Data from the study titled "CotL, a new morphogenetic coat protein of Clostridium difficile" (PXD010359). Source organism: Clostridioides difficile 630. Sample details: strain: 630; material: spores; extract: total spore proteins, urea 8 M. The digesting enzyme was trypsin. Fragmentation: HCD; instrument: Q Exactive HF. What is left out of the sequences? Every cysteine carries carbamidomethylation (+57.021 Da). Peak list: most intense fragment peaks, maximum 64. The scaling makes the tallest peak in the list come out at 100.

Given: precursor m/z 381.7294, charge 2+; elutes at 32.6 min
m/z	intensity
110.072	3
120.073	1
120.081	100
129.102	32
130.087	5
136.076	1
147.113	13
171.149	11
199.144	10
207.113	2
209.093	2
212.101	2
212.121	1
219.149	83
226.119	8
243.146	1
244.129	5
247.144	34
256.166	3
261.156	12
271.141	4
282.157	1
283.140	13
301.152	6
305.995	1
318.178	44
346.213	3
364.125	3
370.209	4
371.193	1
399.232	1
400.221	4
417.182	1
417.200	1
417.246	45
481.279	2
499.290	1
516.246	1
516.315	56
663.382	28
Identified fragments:
y1 147.113
y2 261.156
y3 318.178
y4 417.246
y5 516.315
y6 663.382
b2 247.144
b3 346.213
y1-H2O 129.102
y1-NH3 130.087
y2-H2O 243.146
y2-NH3 244.129
y3-NH3 301.152
y4-NH3 400.221
y5-NH3 499.290
a2 219.149
internal-VV-CO 171.149
internal-VV 199.144
internal-VVG 256.166
internal-VGN 271.141
internal-VVGN 370.209
immonium F 120.081
Possible peptides:
1. VFVVGNK (firm, 99%)
Modifications: none
Theoretical neutral mass: 761.4436 Da
Backbone bonds with an ion: 6 of 6
From protein: Bifunctional carbon monoxide dehydrogenase/acetyl-CoA synthase, accessory protein (CD630_07170, Q189R3)
Protein's organism: Clostridioides difficile
Precursor neutral mass: 761.444 Da